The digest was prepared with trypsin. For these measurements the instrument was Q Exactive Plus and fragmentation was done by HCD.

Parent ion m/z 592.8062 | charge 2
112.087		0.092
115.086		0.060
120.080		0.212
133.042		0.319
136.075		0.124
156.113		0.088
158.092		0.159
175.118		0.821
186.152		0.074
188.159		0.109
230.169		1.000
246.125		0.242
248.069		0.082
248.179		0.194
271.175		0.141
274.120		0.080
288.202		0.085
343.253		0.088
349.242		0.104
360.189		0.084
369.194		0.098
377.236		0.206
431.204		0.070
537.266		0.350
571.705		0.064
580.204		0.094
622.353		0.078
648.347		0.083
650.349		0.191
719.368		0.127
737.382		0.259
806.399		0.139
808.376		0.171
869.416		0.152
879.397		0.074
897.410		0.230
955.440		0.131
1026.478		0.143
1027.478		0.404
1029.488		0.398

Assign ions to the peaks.
175.118: y1 +R, 288.202: y2 +I, 648.347: y5 +LSC[+57.0215], 808.376: y6 +C[+57.0215], 377.236: b1 +[+229.1629]-F, 537.266: b2 +C[+57.0215], 650.349: b3 +L, 737.382: b4 +S, 897.410: b5 +C[+57.0215], 158.092: y1-NH3, 271.175: y2-NH3, 431.204: y3-NH3, 719.368: b4-H2O, 879.397: b5-H2O, 349.242: a1, 622.353: a3, 869.416: a5, 246.125: int C[+57.0215]L-CO, 248.069: int SC[+57.0215], 274.120: int C[+57.0215]L, 112.087: Imm-R-NH3, 120.080: Imm-F, 133.042: Imm-C(cam), 230.169: tag ion

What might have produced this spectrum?
[+229.1629]-FC[+57.0215]LSC[+57.0215]IR (0.99)

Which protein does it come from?
DNA (cytosine-5)-methyltransferase 1 (Dnmt1, P13864), residues 896 to 902.

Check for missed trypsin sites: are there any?
It has none.

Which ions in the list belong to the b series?
b1, b2, b3, b4 and b5.